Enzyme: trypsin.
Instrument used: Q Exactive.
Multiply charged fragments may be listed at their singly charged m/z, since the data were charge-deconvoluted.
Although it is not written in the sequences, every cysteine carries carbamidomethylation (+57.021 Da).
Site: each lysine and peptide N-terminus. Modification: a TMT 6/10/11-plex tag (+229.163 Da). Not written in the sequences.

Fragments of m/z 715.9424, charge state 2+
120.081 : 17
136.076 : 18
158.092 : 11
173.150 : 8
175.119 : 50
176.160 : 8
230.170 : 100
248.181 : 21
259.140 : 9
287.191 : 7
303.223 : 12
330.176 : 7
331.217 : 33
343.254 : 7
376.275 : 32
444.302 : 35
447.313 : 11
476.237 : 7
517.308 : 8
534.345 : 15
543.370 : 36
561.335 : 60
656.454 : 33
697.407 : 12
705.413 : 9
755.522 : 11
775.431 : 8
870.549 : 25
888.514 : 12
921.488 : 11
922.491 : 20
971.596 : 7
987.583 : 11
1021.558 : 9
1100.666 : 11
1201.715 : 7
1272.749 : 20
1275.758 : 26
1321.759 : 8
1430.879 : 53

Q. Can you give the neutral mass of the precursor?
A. 1429.870 Da, which is the difference m/z − 1.00728 multiplied by 2.

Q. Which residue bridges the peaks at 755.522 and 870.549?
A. A gap of 115.027 fits aspartate (D), residue mass 115.027.

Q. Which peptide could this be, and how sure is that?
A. TLVLVDTLATR
Posterior probability: 99%
Other contenders: none in contention

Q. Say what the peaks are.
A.
158.09 y1-NH3
175.12 y1
230.17 intact tag
259.14 y2-NH3
303.22 a1
330.18 y3-NH3
331.22 b1
444.30 b2
543.37 b3
561.34 y5
656.45 b4
755.52 b5
775.43 y7
870.55 b6
888.51 y8
971.60 b7
987.58 y9
1100.67 y10
1430.88 precursor

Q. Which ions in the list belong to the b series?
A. b1, b2, b3, b4, b5, b6 and b7.